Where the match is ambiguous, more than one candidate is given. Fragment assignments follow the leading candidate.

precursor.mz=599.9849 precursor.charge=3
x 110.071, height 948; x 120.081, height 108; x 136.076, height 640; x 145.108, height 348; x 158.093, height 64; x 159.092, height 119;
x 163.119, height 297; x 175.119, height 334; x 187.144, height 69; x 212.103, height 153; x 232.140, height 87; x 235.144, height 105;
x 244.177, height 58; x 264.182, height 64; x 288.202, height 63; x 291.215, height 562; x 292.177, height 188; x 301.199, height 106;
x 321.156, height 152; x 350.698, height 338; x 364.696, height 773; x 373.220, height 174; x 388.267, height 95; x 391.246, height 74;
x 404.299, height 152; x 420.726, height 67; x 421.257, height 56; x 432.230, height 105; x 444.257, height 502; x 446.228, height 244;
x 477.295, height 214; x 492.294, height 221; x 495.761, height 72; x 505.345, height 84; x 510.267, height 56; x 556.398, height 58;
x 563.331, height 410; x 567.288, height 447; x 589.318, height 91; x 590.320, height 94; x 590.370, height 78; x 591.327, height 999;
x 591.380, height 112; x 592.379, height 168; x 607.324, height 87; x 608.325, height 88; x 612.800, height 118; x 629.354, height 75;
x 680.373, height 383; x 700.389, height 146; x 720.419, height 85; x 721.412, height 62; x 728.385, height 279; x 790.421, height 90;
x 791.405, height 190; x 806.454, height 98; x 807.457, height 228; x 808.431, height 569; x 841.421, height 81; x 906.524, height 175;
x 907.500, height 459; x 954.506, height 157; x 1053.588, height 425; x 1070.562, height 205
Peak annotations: {"y1": 175.12, "y4": 510.27, "y5": 567.29, "y6": 680.37, "y7": 808.43, "y8": 907.50, "y9": 1070.56, "b2": 373.22, "b3": 444.26, "b4": 591.33, "b5": 728.39, "b5^2": 364.70, "b6^2": 446.23, "b7^2": 495.76, "y1-NH3": 158.09, "y2-NH3": 321.16, "y7-H2O": 790.42, "y7-NH3": 791.41, "b9-H2O^2": 607.32, "a4": 563.33, "a5": 700.39, "imm. H": 110.07, "imm. F": 120.08, "imm. Y": 136.08, "cleaved tag": 145.11}
Sequence: (itraq4)-IDAFHYVQLGTAYR (99%)
Modifications: an iTRAQ 4-plex tag on the N-terminus | Precursor mass error: -0.2 ppm | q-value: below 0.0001 | Source protein: 5'-nucleotidase domain containing 2 (Nt5dc2, A0A2I3BR81) | Protein positions: 166-179 | Precursor neutral mass: 1796.933 Da | Order taken from the database: I1-D2, T11-Y13

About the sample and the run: Biological source: Mus musculus. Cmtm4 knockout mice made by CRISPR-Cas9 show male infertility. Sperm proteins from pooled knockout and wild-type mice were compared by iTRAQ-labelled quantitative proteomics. Conditions of this sample: material: sperm; itraq mix: Cmtm4 knockout and wild type. Enzyme: trypsin. Note that the instrument was Q Exactive.